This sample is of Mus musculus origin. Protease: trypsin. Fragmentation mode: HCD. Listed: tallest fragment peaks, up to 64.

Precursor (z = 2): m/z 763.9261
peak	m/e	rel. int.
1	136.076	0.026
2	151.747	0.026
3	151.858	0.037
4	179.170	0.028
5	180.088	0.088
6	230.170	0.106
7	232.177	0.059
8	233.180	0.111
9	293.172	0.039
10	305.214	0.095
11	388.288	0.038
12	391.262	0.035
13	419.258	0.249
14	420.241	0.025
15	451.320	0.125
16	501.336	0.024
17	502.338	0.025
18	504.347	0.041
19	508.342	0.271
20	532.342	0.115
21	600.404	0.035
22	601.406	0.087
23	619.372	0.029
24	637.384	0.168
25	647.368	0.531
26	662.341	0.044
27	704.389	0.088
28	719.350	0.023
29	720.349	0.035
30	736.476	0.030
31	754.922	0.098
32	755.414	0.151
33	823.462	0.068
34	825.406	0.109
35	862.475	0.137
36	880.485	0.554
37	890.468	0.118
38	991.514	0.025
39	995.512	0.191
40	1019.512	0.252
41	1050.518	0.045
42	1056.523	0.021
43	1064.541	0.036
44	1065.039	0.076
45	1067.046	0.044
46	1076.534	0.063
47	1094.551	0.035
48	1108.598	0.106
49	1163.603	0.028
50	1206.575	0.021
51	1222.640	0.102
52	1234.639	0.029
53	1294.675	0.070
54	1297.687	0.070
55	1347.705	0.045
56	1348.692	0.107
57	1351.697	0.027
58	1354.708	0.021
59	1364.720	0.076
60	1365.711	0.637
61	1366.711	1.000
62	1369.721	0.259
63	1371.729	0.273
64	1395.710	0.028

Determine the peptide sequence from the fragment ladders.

The precursor ion at m/z 763.9261 carries charge 2+, so its neutral mass is 1525.838 Da.

y ladder as read from the C-terminus, with water plus a proton (19.018) as the base:
y1 451.320: +432.302 = K(+304.21)
y2 508.342: +57.022 = G
y3 637.384: +129.042 = E
y4 823.462: +186.078 = W
y5 880.485: +57.023 = G
y6 995.512: +115.027 = D
y7 1108.598: +113.086 = L/I
Step from the final y ion to the whole peptide (MH+): 418.25 = N with the terminal +304.21

b series | from N-terminus | start H+ (1.007):
b1 419.258: +418.251 = N with the terminal +304.21
b2 532.342: +113.084 = L/I
b3 647.368: +115.026 = D
b4 704.389: +57.021 = G
b5 890.468: +186.079 = W
b6 1019.512: +129.044 = E
b7 1076.534: +57.022 = G
Mass difference, last b ion to MH+ minus H2O: 432.30 = K(+304.21)

We match the spectrum to (tmtpro)-NIDGWEGK(tmtpro), calculated mass 1525.839 Da. Caveat: nothing in these steps tells L from I.

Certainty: 0.99
Matched peaks: cleaved tag = 305.21 | a1 = 391.26 | b1 = 419.26 | y1 = 451.32 | a2 = 504.35 | y2 = 508.34 | b2 = 532.34 | a3 = 619.37 | y3 = 637.38 | b3 = 647.37 | b4 = 704.39 | parent-H2O++ = 754.92 | parent-NH3++ = 755.41 | y4 = 823.46 | y5-H2O = 862.48 | y5 = 880.49 | b5 = 890.47 | a6 = 991.51 | y6 = 995.51 | b6 = 1019.51 | b7 = 1076.53 | y7 = 1108.60